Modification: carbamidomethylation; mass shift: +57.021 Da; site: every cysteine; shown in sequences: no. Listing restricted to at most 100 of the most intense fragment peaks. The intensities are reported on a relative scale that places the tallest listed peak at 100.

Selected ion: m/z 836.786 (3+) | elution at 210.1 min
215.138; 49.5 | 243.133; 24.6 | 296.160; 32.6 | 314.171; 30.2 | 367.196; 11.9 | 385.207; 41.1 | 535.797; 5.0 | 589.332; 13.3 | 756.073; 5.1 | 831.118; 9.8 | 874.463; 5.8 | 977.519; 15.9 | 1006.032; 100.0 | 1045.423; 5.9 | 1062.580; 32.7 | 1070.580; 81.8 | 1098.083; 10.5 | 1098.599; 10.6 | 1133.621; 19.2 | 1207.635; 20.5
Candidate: EIAALGGDISKFVHPVVADALTER
Chance of being right: 0.90
Modified residues: none; Elemental formula: C112H182N30O35; Calculated monoisotopic mass: 2507.3384 Da; Backbone bonds with an ion: 9 of 23; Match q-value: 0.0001; From protein: Phosphopantetheine adenylyltransferase (coaD, Q88CQ7); Residues: 133-156; Observed mass: 2507.336 Da; Residues whose order the peaks leave open: E1-I2, G7-V13, P15-V16, V17-D19, A20-R24
Fragment matches:
| m/z | ion |
|---|---|
| 1006.03 | y(19)(2+) |
| 1070.58 | y(10) |
| 215.14 | a(2) |
| 385.21 | b(4) |
| 1062.58 | y(20)(2+) |
| 296.16 | b(3)-H2O |
| 314.17 | b(3) |
| 243.13 | b(2) |
| 1207.64 | y(11) |
| 1133.62 | y(22)(2+) |
| 977.52 | y(18)(2+) |
| 589.33 | y(5) |
| 367.20 | b(4)-H2O |
| 1098.08 | y(21)(2+) |
| 831.12 | p-NH3(3+) |
| 874.46 | y(8) |
| 756.07 | y(22)(3+) |
| 535.80 | y(10)(2+) |

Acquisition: The sample comes from Pseudomonas putida KT2440. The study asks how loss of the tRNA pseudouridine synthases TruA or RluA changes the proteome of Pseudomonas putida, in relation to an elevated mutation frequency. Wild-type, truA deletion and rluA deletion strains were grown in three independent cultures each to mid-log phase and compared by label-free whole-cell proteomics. The digest was prepared with trypsin. Mass spectrometer used: LTQ Orbitrap XL.